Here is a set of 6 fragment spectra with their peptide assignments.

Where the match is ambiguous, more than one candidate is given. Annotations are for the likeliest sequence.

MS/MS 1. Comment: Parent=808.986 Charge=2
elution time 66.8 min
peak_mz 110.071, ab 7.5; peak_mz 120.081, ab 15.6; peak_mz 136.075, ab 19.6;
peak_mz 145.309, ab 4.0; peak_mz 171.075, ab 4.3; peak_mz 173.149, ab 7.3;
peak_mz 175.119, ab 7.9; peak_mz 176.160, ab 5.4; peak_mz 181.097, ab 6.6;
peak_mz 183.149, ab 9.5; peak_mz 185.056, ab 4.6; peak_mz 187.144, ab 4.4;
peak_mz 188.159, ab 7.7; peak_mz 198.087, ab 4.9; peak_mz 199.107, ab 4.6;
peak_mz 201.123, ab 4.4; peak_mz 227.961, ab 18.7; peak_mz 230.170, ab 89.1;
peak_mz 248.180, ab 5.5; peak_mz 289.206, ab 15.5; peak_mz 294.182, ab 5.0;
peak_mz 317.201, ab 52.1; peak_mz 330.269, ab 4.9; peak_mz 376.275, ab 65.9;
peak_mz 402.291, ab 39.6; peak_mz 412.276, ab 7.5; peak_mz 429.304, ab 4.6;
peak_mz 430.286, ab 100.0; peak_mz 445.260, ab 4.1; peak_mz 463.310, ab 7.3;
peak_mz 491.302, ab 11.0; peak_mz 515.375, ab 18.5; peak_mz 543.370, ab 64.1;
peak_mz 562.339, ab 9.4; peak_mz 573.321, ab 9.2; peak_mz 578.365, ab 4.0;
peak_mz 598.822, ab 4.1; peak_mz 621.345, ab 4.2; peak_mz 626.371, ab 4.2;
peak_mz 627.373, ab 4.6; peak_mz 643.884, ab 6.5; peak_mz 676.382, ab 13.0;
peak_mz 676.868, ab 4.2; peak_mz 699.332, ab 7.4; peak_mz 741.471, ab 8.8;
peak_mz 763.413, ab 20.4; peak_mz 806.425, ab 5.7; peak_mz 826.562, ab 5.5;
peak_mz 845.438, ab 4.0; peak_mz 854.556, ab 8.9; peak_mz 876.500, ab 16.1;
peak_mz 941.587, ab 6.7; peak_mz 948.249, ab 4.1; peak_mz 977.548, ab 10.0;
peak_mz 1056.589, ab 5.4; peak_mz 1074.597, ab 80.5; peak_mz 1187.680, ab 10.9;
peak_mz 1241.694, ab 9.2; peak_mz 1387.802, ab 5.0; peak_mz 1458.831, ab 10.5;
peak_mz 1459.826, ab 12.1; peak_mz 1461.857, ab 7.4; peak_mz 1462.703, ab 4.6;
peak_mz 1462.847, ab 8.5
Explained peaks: y1 +K(+229.16) 376.275; y2 +D 491.302; y3 +A 562.339; y4 +N 676.382; y5 +S 763.413; y6 +L 876.500; y7 +T 977.548; y8 +P 1074.597; y9 +L 1187.680; b1 +(+229.16)-S 317.201; b2 +I 430.286; b3 +L 543.370; b5 +PT 741.471; b6 +L 854.556; b7 +S 941.587; b10 +NAD 1241.694; y8-18 1056.589; b2-18 412.276; a1 289.206; a2 402.291; a3 515.375; a6 826.562; internal-PT-18 181.097; internal-PT 199.107; internal-LS 201.123; intact tag 230.170
Putative peptide: (+229.16)-SILPTLSNADK(+229.16), very strong, 99%

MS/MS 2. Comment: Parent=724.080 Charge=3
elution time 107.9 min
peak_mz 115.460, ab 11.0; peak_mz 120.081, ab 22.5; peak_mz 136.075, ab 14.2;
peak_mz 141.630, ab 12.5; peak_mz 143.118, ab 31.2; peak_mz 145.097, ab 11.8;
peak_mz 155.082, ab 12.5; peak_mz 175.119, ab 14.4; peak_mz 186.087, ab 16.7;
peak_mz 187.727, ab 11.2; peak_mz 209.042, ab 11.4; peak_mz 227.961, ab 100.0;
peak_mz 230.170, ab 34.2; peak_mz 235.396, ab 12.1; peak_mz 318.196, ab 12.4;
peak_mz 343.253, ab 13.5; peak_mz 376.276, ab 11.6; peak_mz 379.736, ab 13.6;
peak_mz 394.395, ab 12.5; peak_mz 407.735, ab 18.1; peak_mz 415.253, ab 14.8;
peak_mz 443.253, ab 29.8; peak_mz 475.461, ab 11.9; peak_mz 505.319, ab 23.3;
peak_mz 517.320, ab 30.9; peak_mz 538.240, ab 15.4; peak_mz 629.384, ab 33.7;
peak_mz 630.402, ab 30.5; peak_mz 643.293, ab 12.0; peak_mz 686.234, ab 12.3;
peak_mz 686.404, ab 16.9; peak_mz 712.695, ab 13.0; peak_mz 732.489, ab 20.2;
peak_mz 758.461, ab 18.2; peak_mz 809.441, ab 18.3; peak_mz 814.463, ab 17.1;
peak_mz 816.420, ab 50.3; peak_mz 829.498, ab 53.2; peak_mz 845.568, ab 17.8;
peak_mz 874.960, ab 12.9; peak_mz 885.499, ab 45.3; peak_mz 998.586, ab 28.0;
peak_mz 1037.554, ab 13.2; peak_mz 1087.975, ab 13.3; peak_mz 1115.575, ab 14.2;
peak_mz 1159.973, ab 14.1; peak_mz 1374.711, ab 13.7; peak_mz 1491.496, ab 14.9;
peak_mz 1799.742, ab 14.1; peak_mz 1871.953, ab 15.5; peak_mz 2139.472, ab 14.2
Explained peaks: y1 +R 175.119; y8 816.420; y11 +GEL 1115.575; b3 +(+229.16)-SSL 517.320; b4 +I 630.402; b5 +Q 758.461; b6 +A 829.498; intact tag 230.170
Putative peptide: (+229.16)-SSLIQAILGELPGESGTLR, strong, 90%

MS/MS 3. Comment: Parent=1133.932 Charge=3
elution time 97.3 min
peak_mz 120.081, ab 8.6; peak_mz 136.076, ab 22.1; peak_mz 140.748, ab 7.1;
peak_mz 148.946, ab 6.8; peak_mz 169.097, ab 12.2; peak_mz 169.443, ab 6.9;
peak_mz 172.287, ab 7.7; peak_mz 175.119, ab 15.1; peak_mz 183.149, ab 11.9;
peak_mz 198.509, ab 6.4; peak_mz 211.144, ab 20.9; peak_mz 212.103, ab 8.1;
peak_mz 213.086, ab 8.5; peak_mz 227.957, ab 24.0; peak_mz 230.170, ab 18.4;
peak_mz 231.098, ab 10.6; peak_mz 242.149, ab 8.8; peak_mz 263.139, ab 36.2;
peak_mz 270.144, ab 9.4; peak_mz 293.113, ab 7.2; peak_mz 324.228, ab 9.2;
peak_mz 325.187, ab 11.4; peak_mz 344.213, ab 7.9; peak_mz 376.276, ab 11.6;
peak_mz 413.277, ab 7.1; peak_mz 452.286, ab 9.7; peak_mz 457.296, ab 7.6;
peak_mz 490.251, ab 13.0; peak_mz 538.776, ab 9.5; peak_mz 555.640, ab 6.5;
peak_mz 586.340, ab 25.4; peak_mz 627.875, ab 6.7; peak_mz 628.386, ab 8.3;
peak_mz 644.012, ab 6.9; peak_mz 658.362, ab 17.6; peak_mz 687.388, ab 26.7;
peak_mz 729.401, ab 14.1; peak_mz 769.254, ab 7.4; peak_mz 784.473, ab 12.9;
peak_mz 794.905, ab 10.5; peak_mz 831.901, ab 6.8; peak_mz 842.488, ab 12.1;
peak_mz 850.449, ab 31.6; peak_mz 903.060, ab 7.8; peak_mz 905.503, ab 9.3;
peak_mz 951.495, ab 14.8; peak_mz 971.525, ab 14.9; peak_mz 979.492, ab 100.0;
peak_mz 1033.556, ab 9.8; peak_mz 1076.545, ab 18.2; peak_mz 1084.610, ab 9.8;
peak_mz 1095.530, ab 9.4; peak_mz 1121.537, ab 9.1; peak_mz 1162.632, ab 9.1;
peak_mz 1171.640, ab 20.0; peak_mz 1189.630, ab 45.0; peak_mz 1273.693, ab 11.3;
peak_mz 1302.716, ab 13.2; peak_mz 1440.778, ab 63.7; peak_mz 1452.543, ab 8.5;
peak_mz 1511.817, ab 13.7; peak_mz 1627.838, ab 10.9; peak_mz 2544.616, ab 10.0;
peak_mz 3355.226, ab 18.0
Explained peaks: y1 +R 175.119; y5 658.362; y6 +A 729.401; y7 +L 842.488; y8 +E 971.525; y9 +L 1084.610; y10 +S 1171.640; y13 +PAT 1440.778; y14 +A 1511.817; y21^2+ 1162.632; b1 +(+229.16)-N 344.213; b2 +L 457.296; b3 +E 586.340; b4 +T 687.388; b5 +Y 850.449; b6 +E 979.492; b7 +P 1076.545; b8 +I 1189.630; b9 +I 1302.716; a6 951.495; internal-AP 169.097; internal-PI-28 183.149; internal-PI 211.144; internal-ET-18 213.086; internal-ET 231.098; internal-IQ 242.149; internal-PAT 270.144; internal-YE 293.113; internal-PII 324.228; internal-PIIQ 452.286; imm(Y) 136.076; intact tag 230.170
Putative peptide: (+229.16)-NLETYEPIIQTELDAPATSLELAQNQLR, very strong, 99%

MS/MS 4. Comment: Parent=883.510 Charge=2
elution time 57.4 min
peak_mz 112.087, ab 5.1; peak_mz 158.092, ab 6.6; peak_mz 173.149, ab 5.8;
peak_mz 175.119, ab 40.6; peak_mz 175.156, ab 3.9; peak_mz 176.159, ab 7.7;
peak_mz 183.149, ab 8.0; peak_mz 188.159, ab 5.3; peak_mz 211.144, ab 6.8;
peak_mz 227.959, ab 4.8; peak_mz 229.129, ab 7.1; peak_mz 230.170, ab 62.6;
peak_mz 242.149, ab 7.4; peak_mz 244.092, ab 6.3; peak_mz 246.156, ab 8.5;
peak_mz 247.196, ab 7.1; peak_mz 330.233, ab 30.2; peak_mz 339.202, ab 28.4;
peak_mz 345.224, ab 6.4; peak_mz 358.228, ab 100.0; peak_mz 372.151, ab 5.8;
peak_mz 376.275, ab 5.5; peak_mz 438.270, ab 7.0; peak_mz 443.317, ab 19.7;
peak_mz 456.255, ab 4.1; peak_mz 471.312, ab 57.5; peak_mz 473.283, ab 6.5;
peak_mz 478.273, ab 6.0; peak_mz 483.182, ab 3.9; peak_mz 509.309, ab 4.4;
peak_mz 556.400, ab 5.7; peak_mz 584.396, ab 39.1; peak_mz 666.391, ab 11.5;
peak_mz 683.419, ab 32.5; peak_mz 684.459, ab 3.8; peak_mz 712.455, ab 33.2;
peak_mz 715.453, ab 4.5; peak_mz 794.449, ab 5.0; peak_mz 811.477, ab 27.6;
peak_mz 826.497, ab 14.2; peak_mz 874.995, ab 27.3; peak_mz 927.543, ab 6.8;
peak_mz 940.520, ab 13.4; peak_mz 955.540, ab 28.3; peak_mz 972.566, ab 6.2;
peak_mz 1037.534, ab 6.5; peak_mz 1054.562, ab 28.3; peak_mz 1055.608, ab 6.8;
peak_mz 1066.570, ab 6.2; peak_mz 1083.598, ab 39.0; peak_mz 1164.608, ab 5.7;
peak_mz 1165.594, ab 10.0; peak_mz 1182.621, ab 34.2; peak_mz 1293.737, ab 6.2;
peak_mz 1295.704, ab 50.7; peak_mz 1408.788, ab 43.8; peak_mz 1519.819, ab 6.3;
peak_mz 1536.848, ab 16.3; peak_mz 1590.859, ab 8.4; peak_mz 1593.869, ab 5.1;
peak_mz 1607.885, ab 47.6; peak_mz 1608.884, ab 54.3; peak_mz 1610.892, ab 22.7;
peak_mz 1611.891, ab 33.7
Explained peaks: y1 +R 175.119; y2 +A 246.156; y3 +V 345.224; y4 +Q 473.283; y6 +PL 683.419; y7 +Q 811.477; y8 +E 940.520; y9 +N 1054.562; y10 +Q 1182.621; y11 +L 1295.704; y12 +I 1408.788; b1 +(+229.16)-Q 358.228; b2 +I 471.312; b3 +L 584.396; b4 +Q 712.455; b5 +N 826.497; b6 +E 955.540; b7 +Q 1083.598; b9 +PL 1293.737; y1-17 158.092; y2-17 229.129; y4-17 456.255; y6-17 666.391; y7-17 794.449; y9-17 1037.534; y10-18 1164.608; y10-17 1165.594; b7-17 1066.570; a1 330.233; a2 443.317; a3 556.400; a4 684.459; a6 927.543; a7 1055.608; p-17^2+ 874.995; internal-PL-28 183.149; internal-PL 211.144; internal-LQ 242.149; internal-NE 244.092; internal-QPL 339.202; internal-QNE 372.151; internal-PLQV 438.270; internal-PLQVA 509.309; imm(R-17) 112.087; intact tag 230.170
Putative peptide: (+229.16)-QILQNEQPLQVAR, very strong, 99%

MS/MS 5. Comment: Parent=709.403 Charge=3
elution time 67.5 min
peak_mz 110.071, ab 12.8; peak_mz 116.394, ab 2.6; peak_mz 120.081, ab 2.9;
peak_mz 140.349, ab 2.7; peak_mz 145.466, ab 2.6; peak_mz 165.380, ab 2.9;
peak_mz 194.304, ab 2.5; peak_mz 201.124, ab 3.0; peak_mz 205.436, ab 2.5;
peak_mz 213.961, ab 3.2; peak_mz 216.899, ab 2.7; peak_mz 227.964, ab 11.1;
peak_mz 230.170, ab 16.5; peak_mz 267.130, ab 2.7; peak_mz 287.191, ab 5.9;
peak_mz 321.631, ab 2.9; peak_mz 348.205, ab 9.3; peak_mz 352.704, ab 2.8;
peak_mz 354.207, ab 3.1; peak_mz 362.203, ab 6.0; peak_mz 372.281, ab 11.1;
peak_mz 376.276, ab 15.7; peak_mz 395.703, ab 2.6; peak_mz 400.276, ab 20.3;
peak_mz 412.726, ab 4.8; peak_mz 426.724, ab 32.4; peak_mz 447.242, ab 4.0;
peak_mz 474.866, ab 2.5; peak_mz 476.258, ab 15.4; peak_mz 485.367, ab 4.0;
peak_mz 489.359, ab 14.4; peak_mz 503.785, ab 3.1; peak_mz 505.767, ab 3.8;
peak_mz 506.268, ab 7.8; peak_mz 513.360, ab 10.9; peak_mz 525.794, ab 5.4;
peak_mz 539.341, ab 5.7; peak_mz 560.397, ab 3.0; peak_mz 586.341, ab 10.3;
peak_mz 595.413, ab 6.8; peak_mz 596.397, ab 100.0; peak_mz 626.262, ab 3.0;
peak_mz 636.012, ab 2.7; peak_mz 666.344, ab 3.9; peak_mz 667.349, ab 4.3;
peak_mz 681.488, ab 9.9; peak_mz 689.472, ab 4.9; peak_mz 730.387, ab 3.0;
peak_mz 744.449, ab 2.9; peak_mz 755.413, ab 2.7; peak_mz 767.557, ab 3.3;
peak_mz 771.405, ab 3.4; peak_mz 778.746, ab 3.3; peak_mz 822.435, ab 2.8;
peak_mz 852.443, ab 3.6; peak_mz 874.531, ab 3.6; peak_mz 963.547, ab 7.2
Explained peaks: y1 +K(+229.16) 376.276; y2 +L 489.359; y4 +SI 689.472; y6 +NC(+57.02) 963.547; b3 +(+229.16)-LQD 586.341; b4^2+ +H 362.203; b5 +E 852.443; b5^2+ 426.724; b6^2+ +V 476.258; b7^2+ +V 525.794; imm(H) 110.071; intact tag 230.170
Putative peptide: (+229.16)-LQDHEVVINC(+57.02)SILK(+229.16), very strong, 99%

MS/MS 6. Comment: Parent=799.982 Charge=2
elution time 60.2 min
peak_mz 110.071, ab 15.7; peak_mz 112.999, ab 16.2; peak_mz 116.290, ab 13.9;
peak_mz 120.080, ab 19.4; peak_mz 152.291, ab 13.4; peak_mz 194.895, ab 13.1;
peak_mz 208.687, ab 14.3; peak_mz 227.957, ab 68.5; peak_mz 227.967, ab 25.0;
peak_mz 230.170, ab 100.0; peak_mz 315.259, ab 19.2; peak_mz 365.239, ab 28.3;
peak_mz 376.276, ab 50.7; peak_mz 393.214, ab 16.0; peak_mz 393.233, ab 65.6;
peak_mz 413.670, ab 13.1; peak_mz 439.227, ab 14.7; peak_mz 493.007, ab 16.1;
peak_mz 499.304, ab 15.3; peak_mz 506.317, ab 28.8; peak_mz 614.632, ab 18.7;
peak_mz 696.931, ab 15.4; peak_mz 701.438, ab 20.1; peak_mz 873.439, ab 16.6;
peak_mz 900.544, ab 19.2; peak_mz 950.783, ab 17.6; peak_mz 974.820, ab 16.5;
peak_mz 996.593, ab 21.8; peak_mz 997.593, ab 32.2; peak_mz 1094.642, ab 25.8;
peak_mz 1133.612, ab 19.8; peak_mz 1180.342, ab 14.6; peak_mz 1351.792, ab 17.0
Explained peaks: y1 +K(+229.16) 376.276; y4 +PEV 701.438; y7 +PPT 996.593; b1 +(+229.16)-Y 393.233; b2 +L 506.317; a1 365.239; internal-PPPT 393.214; intact tag 230.170
Putative peptide: (+229.16)-YLPPPTPEVK(+229.16), very strong, 99%

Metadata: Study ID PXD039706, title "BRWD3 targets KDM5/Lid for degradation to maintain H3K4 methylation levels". The biological material was derived from Drosophila melanogaster. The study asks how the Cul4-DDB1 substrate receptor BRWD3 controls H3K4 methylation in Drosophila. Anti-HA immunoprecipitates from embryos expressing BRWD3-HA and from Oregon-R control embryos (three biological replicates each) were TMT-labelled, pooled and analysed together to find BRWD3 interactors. Conditions of this sample: material: embryos; time: 18-24 h after egg laying; extract: anti-HA immunoprecipitation; mixed conditions: BRWD3-HA IP and Oregon-R control IP, 3 replicates each. Proteolysis was carried out with trypsin. Measured on Orbitrap Fusion (HCD).